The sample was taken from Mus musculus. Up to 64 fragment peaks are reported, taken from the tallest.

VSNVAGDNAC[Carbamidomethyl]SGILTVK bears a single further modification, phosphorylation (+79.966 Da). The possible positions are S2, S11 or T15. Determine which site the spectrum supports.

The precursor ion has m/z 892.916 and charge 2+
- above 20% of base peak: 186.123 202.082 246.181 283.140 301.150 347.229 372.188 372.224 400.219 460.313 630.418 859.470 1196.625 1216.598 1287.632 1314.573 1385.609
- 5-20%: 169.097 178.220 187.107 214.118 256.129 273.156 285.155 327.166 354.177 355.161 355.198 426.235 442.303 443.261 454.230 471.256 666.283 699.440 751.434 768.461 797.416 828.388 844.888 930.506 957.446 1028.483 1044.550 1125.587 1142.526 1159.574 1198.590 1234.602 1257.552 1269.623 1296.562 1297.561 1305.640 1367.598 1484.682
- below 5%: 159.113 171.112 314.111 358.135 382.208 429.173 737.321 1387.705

Compatible with y3 at 347.229, y4 at 460.313 and y6 at 630.418: S11. Not compatible: T15. What is seen for b3 at 301.150, y12 at 1314.573 and y13 at 1385.609 fits S11 and does not fit S2. So it is S11: VSNVAGDNAC[Carbamidomethyl]S[Phospho]GILTVK.

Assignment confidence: 0.99
Identified fragments: a2 (159.113), b2-18 (169.097), VA internal (171.112), NV-28 internal (186.123), b2 (187.107), SN internal (202.082), NV internal (214.118), y2 (246.181), a3 (273.156), b3-18 (283.140), NVA internal (285.155), b3 (301.150), y3 (347.229), AGDN internal (358.135), SNVA internal (372.188), a4 (372.224), b4-18 (382.208), b4 (400.219), y4-18 (442.303), a5 (443.261), b5-17 (454.230), y4 (460.313), b5 (471.256), y6 (630.418), y7-98 (699.440), y7 (797.416), b9 (828.388), y8-98 (859.470), y9-98 (930.506), y8 (957.446), y9 (1028.483), y10-98 (1044.550), y10 (1142.526), y11-98 (1159.574), y12-98 (1216.598), y11 (1257.552), y13-98 (1287.632), y12-18 (1296.562), y12-18 iso1 (1297.561), y12 (1314.573), y13-18 (1367.598), y13 (1385.609), y14 (1484.682)